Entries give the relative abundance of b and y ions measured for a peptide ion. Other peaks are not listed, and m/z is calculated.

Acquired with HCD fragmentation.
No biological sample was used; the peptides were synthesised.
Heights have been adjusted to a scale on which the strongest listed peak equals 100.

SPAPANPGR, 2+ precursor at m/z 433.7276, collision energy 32
175.119 12 y1
185.092 37 b2
256.129 16 b3
306.167 30 y6^2
329.193 13 y3
443.236 11 y4
514.273 15 y5
611.326 100 y6
682.363 35 y7

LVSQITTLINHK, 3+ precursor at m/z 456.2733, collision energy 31
147.113 51 y1
213.160 58 b2
284.172 37 y2
363.219 13 y6^2
398.215 40 y3
428.250 26 b4
470.285 20 y8^2
511.299 41 y4
577.830 86 y10^2
624.383 36 y5
627.364 30 y11^2
725.430 64 y6
826.478 100 y7
939.562 65 y8

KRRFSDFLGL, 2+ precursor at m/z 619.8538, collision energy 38
132.102 12 y1
189.123 11 y2
302.207 2 y3
338.206 2 b5^2
395.720 100 b6^2
469.254 8 b7^2
525.796 5 b8^2
554.307 8 b9^2
555.806 2 y9^2
790.432 2 b6
954.504 5 y8

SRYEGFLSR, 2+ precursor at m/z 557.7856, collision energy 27
175.119 88 y1
244.140 44 b2
262.151 20 y2
375.235 13 y3
407.204 4 b3
427.214 5 b7^2
436.219 6 y7^2
470.730 7 b8^2
514.270 11 y8^2
522.303 5 y4
536.246 65 b4
579.325 100 y5
593.268 5 b5
708.367 26 y6
740.336 35 b6
853.420 51 b7
871.431 85 y7
940.452 38 b8

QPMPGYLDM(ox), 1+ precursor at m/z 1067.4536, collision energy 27
166.053 3 y1
226.119 2 b2
281.080 6 y2
357.159 5 b3
394.164 8 y3
557.228 7 y4
614.249 2 y5
674.297 3 b6
711.302 100 y6
787.381 3 b7
842.342 13 y7
902.408 4 b8
939.395 3 y8